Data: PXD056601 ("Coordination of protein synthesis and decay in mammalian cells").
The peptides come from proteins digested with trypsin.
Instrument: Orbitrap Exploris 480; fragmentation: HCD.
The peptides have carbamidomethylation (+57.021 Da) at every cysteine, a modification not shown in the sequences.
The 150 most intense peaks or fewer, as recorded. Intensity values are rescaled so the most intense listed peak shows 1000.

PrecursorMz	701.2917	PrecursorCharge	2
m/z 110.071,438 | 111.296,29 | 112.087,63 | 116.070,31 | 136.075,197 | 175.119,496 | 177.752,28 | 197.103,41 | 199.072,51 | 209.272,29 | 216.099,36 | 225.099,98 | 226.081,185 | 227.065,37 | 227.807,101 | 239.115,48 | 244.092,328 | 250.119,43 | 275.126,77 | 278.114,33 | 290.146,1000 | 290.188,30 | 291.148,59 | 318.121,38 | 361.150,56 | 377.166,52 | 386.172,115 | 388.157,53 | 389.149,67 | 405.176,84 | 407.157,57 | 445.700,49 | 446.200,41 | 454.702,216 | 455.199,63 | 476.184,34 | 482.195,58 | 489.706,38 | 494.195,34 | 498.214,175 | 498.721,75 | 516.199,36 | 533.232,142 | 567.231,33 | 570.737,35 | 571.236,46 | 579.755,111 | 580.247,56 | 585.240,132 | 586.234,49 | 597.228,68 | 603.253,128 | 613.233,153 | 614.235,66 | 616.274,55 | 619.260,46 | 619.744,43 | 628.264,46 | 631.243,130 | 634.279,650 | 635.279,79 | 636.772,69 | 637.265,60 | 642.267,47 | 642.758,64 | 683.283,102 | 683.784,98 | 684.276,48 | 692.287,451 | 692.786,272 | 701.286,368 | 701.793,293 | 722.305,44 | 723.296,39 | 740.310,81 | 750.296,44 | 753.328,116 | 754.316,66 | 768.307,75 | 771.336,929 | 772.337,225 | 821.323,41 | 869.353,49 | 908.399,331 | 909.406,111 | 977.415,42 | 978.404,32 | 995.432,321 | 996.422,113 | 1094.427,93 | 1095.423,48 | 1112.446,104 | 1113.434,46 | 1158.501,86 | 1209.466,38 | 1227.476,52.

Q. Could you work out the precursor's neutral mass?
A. A neutral mass of 1400.569 Da follows from (m/z − 1.00728) × 2.

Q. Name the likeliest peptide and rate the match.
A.
  ENYSHHTQDDR	0.99

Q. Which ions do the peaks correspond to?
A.
y(1) 175.12
y(2) 290.15
y(3) 405.18
y(4) 533.23
y(5) 634.28
y(6) 771.34
y(6)++ 386.17
y(7) 908.40
y(7)++ 454.70
y(8) 995.43
y(8)++ 498.21
y(9) 1158.50
y(9)++ 579.76
y(10)++ 636.77
b(2) 244.09
b(3) 407.16
b(4) 494.20
b(5) 631.24
b(6) 768.31
b(7) 869.35
b(9) 1112.45
b(10) 1227.48
y(4)-NH3 516.20
y(5)-H2O 616.27
y(6)-H2O 753.33
y(6)-NH3 754.32
y(6)-H2O++ 377.17
y(7)-H2O++ 445.70
y(8)-H2O 977.42
y(8)-NH3 978.40
y(8)-NH3++ 489.71
y(9)-H2O++ 570.74
y(9)-NH3++ 571.24
y(10)-NH3++ 628.26
b(2)-H2O 226.08
b(2)-NH3 227.07
b(3)-H2O 389.15
b(4)-H2O 476.18
b(5)-H2O 613.23
b(6)-H2O 750.30
b(9)-H2O 1094.43
b(10)-H2O 1209.47
a(2) 216.10
a(5) 603.25
a(6) 740.31
parent-H2O++ 692.29
int SH-CO 197.10
int SH 225.10
int HT 239.12
int NY-CO 250.12
int HH 275.13
int NY 278.11
immonium H 110.07
immonium R-NH3 112.09
immonium Y 136.08
y(2) isotope 291.15
y(7)-H2O++ isotope 446.20
y(8)++ isotope 498.72
b(5)-H2O isotope 614.24
y(5) isotope 635.28
parent-H2O++ isotope 692.79
y(6) isotope 772.34
y(7) isotope 909.41
b(9)-H2O isotope 1095.42